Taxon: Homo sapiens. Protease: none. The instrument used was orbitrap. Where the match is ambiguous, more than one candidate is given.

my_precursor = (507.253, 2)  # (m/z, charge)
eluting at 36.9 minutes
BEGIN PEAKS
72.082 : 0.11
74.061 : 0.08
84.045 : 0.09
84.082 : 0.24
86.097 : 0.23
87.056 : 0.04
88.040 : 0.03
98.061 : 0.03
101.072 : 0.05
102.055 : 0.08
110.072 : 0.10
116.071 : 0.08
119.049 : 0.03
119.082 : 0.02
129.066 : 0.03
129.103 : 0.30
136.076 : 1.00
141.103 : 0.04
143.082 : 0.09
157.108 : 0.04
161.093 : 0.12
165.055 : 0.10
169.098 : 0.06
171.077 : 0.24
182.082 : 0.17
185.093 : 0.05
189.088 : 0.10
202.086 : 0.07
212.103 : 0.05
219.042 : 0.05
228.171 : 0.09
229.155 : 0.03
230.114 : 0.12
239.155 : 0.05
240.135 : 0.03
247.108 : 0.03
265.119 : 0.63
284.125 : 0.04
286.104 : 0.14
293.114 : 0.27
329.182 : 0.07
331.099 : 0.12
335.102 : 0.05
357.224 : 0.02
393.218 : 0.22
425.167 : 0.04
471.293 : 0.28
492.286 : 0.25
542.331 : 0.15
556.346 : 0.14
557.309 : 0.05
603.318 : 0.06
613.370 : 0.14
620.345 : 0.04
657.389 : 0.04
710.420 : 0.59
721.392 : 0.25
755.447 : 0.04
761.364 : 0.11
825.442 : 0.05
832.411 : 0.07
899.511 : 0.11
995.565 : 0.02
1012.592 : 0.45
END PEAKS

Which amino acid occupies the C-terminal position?
Residue: methionine (M).

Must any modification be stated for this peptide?
Yes. On the peptide: oxidation on M8.

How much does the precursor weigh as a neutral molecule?
The calculation (m/z − 1.00728) × 2 returns 1012.491 Da.

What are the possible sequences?
YETQVKVM(+15.99)
Probability correct: 99%

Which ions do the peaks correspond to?
y2 265.12
y3 393.22
y4 492.29
y5 620.35
y6 721.39
b2 293.11
y5-CH4SO 556.35
y5-NH3 603.32
int(TQV) 329.18
imm. V 72.08
imm. T 74.06
imm. E-H2O 84.05
imm. K-NH3 84.08
imm. Q 101.07
imm. E 102.06
imm. Y 136.08